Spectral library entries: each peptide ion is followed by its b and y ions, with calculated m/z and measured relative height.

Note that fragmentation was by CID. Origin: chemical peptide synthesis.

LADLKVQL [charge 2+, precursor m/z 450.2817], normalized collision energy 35
132.1019   3 [y1];
185.1284   34 [b2];
260.1605   2 [y2];
300.1554   15 [b3];
320.7050   2 [b6^2];
358.2211   3 [y6^2];
359.2289   3 [y3];
384.7343   34 [b7^2];
393.7396   10 [y7^2];
413.2395   26 [b4];
487.3239   12 [y4];
541.3344   2 [b5];
600.4079   12 [y5];
640.4028   6 [b6];
715.4349   100 [y6];
768.4614   22 [b7];
786.4720   12 [y7]

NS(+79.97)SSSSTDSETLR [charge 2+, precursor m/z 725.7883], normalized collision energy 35
282.0486   19 [b2];
288.2030   15 [y2];
369.0806   2 [b3];
389.2507   48 [y3];
411.2036   7 [y7^2];
454.7196   6 [y8^2];
456.1126   20 [b4];
518.2933   31 [y4];
541.7516   7 [y10^2];
543.1447   9 [b5];
585.2676   6 [y11^2];
605.3253   46 [y5];
630.1767   5 [b6];
668.7668   63 [y12^2];
720.3522   31 [y6];
821.4000   66 [y7];
846.2513   27 [b8];
908.4319   100 [y8];
933.2833   5 [b9];
995.4640   82 [y9];
1062.3259   3 [b10];
1082.4960   76 [y10];
1163.3737   3 [b11];
1169.5281   11 [y11];
1276.4576   10 [b12]

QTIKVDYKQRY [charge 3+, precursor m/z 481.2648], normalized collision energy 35
297.6715   2 [y4^2];
379.2032   100 [y5^2];
466.2408   6 [y3];
606.8404   3 [y9^2];
685.3879   10 [b6]

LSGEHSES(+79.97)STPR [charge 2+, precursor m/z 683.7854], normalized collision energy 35
258.1448   1 [b3];
272.1717   63 [y2];
306.1428   2 [b6^2];
373.2194   31 [y3];
387.1874   8 [b4];
460.2514   21 [y4];
490.6953   46 [y8^2];
497.6793   8 [b9^2];
524.2463   36 [b5];
548.2031   21 [b10^2];
555.2166   5 [y9^2];
583.7273   100 [y10^2];
596.7296   2 [b11^2];
611.2784   6 [b6];
627.2498   85 [y5];
740.3210   2 [b7];
843.3244   32 [y7];
907.3193   13 [b8];
980.3833   18 [y8];
994.3513   4 [b9];
1095.3990   16 [b10];
1166.4474   4 [y10]

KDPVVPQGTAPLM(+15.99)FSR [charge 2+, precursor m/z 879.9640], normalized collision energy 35
409.2194   1 [y3];
411.2294   4 [b8^2];
440.2504   2 [b4];
539.3188   30 [b5];
602.3402   2 [b12^2];
610.8082   15 [y11^2];
660.3425   5 [y12^2];
749.3922   3 [b14^2];
758.4030   30 [y14^2];
764.4301   2 [b7];
766.3916   6 [y6];
815.9165   5 [y15^2];
821.4516   2 [b8];
837.4287   5 [y7];
922.4993   1 [b9];
938.4764   2 [y8];
993.5364   3 [b10];
995.4979   4 [y9];
1123.5564   1 [y10];
1203.6732   3 [b12];
1220.6093   100 [y11];
1319.6776   5 [y12];
1350.7086   2 [b13];
1515.7988   3 [y14]

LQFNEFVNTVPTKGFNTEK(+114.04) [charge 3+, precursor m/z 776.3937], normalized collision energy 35
242.1499   22 [b2];
261.1557   14 [y1];
389.2183   9 [b3];
390.1983   5 [y2];
469.2405   1 [y7^2];
491.2460   8 [y3];
503.2613   4 [b4];
568.2908   91 [y9^2];
605.2889   7 [y4];
617.8250   9 [y10^2];
632.3038   10 [b5];
668.3488   7 [y11^2];
725.3702   12 [y12^2];
752.3574   6 [y5];
759.9012   9 [b13^2];
779.3723   2 [b6];
788.4119   2 [b14^2];
809.3788   10 [y6];
848.4387   23 [y14^2];
861.9461   7 [b15^2];
878.4407   8 [b7];
912.9600   11 [y15^2];
918.9676   22 [b16^2];
937.4738   4 [y7];
969.9814   90 [y16^2];
992.4836   3 [b8];
1038.5215   2 [y8];
1093.5312   7 [b9];
1107.5449   2 [y18^2];
1135.5742   100 [y9];
1192.5997   9 [b10];
1234.6426   3 [y10];
1335.6903   2 [y11];
1449.7333   3 [y12]

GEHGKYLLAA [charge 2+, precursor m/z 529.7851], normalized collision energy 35
161.0921   4 [y2];
274.1761   3 [y3];
324.1302   7 [b3];
381.1517   3 [b4];
387.2602   3 [y4];
393.2007   6 [b7^2];
436.7531   100 [y8^2];
449.7427   56 [b8^2];
485.2613   88 [b9^2];
501.2744   2 [y9^2];
509.2467   5 [b5];
672.3100   4 [b6];
678.4185   2 [y6];
735.4399   18 [y7];
785.3940   14 [b7];
872.4988   3 [y8];
898.4781   23 [b8]

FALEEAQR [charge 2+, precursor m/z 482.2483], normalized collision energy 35
175.1190   7 [y1];
219.1128   48 [b2];
303.1775   8 [y2];
332.1969   14 [b3];
373.1956   41 [y6^2];
374.2146   17 [y3];
408.7141   2 [y7^2];
461.2395   16 [b4];
503.2572   39 [y4];
590.2820   6 [b5];
632.2998   55 [y5];
661.3192   3 [b6];
745.3839   100 [y6];
789.3777   6 [b7];
816.4210   8 [y7]

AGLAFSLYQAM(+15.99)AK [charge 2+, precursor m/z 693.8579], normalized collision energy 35
218.1499   4 [y2];
242.1499   7 [b3];
313.1870   11 [b4];
365.1853   18 [y3];
436.2224   26 [y4];
460.2554   21 [b5];
537.7681   13 [y9^2];
547.2875   13 [b6];
564.2810   35 [y5];
573.2866   6 [y10^2];
629.8287   10 [y11^2];
658.3394   9 [y12^2];
660.3715   26 [b7];
727.3444   95 [y6];
823.4349   15 [b8];
840.4284   40 [y7];
927.4604   100 [y8];
951.4935   16 [b9];
1022.5306   16 [b10];
1074.5288   63 [y9];
1145.5659   11 [y10];
1169.5659   11 [b11];
1240.6030   9 [b12];
1258.6500   1 [y11]

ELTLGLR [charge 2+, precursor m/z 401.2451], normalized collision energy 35
175.1190   25 [y1];
243.1339   4 [b2];
280.1818   17 [y5^2];
288.2030   10 [y2];
344.1816   2 [b3];
345.2245   100 [y3];
457.2657   1 [b4];
458.3085   16 [y4];
559.3562   16 [y5]

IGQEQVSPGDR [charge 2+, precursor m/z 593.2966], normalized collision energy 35
175.1190   2 [y1];
299.1714   7 [b3];
315.6639   3 [y6^2];
347.1674   2 [y3];
428.2140   10 [b4];
444.2201   63 [y4];
508.2438   9 [y9^2];
531.2521   100 [y5];
536.7545   7 [y10^2];
556.2725   12 [b5];
630.3206   34 [y6];
655.3409   30 [b6];
742.3730   19 [b7];
758.3792   26 [y7];
887.4218   20 [y8];
1011.4742   5 [b10];
1072.5018   4 [y10]

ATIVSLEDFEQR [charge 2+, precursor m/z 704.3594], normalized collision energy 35
286.1761   36 [b3];
303.1775   14 [y2];
385.2445   23 [b4];
432.2201   23 [y3];
468.7247   21 [y7^2];
472.2766   16 [b5];
512.2407   5 [y8^2];
561.7749   13 [y9^2];
579.2885   23 [y4];
585.3607   18 [b6];
618.3170   52 [y10^2];
668.8408   7 [y11^2];
694.3155   63 [y5];
714.4033   6 [b7];
823.3581   76 [y6];
829.4302   13 [b8];
936.4421   38 [y7];
976.4986   11 [b9];
1023.4742   100 [y8];
1105.5411   12 [b10];
1122.5426   48 [y9];
1233.5997   5 [b11];
1235.6266   4 [y10]

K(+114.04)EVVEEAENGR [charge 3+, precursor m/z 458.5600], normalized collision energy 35
173.5953   4 [y3^2];
175.1190   3 [y1];
186.5975   1 [b2^2];
232.1404   9 [y2];
238.1166   3 [y4^2];
273.6352   28 [y5^2];
285.6659   8 [b4^2];
338.1565   16 [y6^2];
346.1833   48 [y3];
350.1872   21 [b5^2];
372.1878   5 [b2];
402.6778   13 [y7^2];
414.7085   68 [b6^2];
450.2271   100 [b7^2];
452.2120   43 [y8^2];
471.2562   12 [b3];
475.2259   87 [y4];
501.7462   5 [y9^2];
514.7484   29 [b8^2];
546.2631   46 [y5];
566.2675   4 [y10^2];
570.3246   28 [b4];
571.7698   14 [b9^2];
600.2806   8 [b10^2];
675.3057   14 [y6];
699.3672   24 [b5];
804.3483   2 [y7];
828.4098   22 [b6];
899.4469   4 [b7]